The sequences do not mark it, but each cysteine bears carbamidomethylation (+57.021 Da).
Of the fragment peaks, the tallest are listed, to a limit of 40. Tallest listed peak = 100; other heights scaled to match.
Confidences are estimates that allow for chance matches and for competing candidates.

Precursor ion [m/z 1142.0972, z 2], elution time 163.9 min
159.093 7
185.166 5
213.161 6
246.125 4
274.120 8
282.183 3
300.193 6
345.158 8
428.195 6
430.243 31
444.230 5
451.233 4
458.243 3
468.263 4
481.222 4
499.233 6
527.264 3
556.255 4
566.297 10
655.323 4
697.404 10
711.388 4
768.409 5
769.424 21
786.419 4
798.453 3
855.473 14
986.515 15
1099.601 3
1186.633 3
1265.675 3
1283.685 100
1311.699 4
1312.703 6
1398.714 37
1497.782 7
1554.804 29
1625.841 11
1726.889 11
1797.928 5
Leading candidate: IVSWATAGVDPSIMGTGPIPASR
Certainty: almost certain, 99%
Runners-up: nothing close
Modifications: none | Matched intensity: 82% | Bond coverage: 16 of 22
Peak assignments: [(430.243, "y4"), (697.404, "y7"), (798.453, "y8"), (855.473, "y9"), (986.515, "y10"), (1099.601, "y11"), (1186.633, "y12"), (1283.685, "y13"), (1398.714, "y14"), (1497.782, "y15"), (1554.804, "y16"), (1625.841, "y17"), (1726.889, "y18"), (1797.928, "y19"), (213.161, "b2"), (300.193, "b3"), (786.419, "b8"), (1265.675, "y13-H2O"), (282.183, "b3-H2O"), (468.263, "b4-H2O"), (711.388, "b7-H2O"), (768.409, "b8-H2O"), (185.166, "a2"), (246.125, "int(SW-CO)"), (274.120, "int(SW)"), (345.158, "int(SWA)"), (444.230, "int(VSWA)"), (159.093, "Imm-W")]

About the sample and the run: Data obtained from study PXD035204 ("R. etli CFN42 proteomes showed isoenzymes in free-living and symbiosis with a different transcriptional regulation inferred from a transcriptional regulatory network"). The sample was taken from Rhizobium etli CFN 42. Sample conditions: strain: CFN42; material: bacteroids from root nodules; setting: symbiosis with Phaseolus vulgaris; time: 18 days post-inoculation. Proteolytic enzyme: trypsin. Instrument: LTQ; fragmentation: HCD.